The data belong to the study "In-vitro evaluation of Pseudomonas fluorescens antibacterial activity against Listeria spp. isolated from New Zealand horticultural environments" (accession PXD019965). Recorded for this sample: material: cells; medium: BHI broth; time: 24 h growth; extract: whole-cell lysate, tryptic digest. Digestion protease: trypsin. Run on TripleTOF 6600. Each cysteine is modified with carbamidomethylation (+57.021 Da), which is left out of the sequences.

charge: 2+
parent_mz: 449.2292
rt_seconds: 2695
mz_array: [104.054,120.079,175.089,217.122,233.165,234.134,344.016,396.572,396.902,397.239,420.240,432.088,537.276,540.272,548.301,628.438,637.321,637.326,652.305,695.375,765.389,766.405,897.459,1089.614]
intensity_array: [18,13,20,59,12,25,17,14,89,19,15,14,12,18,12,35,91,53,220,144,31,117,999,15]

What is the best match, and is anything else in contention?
{"MAFQVSSK": 0.99}

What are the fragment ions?
695.38 y6; 766.41 y7; 217.12 y2-NH3; 175.09 a2; 104.05 immonium M; 420.24 y4; 120.08 immonium F; 548.30 y5

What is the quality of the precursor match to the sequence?
The calculated value is m/z 449.2286, and the resulting error is +1.4 ppm.

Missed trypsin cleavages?
None were missed.

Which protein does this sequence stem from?
DNA translocase FtsK (DOZ80_26225, A0A327MNV4), residues 643 to 650; the same sequence is also encoded elsewhere (other genes: 30).

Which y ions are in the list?
y4, y5, y6 and y7.